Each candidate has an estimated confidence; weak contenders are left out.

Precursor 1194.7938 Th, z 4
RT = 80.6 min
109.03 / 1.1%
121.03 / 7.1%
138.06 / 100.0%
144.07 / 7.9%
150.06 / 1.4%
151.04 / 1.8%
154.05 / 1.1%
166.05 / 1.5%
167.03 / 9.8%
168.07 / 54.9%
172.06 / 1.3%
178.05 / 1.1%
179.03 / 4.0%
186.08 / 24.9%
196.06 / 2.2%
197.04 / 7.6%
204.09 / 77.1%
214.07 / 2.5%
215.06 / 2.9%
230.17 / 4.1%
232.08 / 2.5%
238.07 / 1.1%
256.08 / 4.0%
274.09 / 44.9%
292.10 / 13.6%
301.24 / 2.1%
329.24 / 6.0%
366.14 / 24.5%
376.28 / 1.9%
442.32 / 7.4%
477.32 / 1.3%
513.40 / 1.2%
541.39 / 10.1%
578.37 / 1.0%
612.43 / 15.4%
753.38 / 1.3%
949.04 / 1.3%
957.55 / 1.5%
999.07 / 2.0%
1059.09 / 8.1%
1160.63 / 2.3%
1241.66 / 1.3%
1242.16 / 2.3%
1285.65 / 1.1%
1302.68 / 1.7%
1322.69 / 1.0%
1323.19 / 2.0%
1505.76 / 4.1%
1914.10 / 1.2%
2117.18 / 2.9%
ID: [TMT6plex]-VLVAPPSEEANTTK[TMT6plex] carrying about 2862 Da of N-glycan of unsettled composition
Confidence: 90%
Interpreted peaks: 376.28 -> y1+, 477.32 -> y2+, 578.37 -> y3+, 1302.68 -> y10+, 329.24 -> b1+, 442.32 -> b2+, 541.39 -> b3+, 612.43 -> b4+, 1285.65 -> y10-NH3+, 301.24 -> a1+, 513.40 -> a3+, 138.06 -> HexNAc fragment oxonium, 144.07 -> HexNAc fragment oxonium, 168.07 -> HexNAc-2H2O oxonium, 186.08 -> HexNAc-H2O oxonium, 204.09 -> HexNAc oxonium, 274.09 -> NeuAc-H2O oxonium, 292.10 -> NeuAc oxonium, 366.14 -> HexHexNAc oxonium, 957.55 -> Y0++, 1059.09 -> Y1++, 1160.63 -> Y2++, 1241.66 -> Y3++, 1322.69 -> Y4++, 1914.10 -> Y0+, 2117.18 -> Y1+, 230.17 -> whole tag, 1242.16 -> Y3++ isotope, 1323.19 -> Y4++ isotope

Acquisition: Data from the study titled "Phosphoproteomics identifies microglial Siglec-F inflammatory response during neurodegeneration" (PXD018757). The specimen is from Mus musculus. Sample conditions: method: TMT labelled, phosphopeptide enrichment, LC-MS/MS. The digestion used trypsin. Fragmentation was done with HCD.